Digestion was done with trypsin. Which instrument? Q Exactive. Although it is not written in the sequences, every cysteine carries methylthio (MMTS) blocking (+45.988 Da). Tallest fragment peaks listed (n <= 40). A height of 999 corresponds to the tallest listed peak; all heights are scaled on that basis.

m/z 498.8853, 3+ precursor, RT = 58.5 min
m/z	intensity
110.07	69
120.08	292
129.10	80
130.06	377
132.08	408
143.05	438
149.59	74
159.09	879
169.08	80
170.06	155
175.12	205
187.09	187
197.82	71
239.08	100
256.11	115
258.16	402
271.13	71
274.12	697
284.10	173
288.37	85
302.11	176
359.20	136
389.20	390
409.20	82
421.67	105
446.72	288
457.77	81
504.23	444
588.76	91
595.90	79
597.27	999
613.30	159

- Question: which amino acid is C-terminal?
  It is arginine (R).

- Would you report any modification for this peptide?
  None to report.

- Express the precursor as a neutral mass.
  Evaluating 3 × (m/z − 1.00728) gives 1493.634 Da.

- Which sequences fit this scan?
  DWWDDFDRPSR
ID confidence: near certain
Could also be: none in contention

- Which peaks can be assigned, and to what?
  {"Imm-F": 120.08, "Imm-W": 159.09, "y1": 175.12, "y4++": 258.16, "a2": 274.12, "b2-H2O": 284.10, "b2": 302.11, "y3": 359.20, "y6++": 389.20, "y7++": 446.72, "y8++": 504.23, "y9-NH3++": 588.76, "y9++": 597.27, "y5-NH3": 613.30}

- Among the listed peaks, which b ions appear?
  b2.